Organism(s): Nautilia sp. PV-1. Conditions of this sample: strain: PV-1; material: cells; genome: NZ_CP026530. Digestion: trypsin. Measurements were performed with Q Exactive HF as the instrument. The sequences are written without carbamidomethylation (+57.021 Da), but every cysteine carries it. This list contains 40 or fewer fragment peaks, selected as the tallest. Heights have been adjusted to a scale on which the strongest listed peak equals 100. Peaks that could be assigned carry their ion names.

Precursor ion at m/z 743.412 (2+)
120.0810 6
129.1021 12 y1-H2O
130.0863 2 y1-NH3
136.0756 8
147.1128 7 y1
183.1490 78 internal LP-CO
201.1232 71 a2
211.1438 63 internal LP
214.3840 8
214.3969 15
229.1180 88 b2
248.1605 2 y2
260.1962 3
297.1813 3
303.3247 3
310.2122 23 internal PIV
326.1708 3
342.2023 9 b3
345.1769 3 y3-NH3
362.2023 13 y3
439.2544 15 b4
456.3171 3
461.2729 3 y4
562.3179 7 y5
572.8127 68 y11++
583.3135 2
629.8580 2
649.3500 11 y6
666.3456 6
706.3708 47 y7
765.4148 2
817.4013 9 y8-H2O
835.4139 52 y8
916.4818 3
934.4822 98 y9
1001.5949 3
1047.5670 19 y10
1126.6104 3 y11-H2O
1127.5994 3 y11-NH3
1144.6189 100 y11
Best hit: DLLPIVEGSTVNTK (confidence 99%)
Measured neutral mass: 1484.809 Da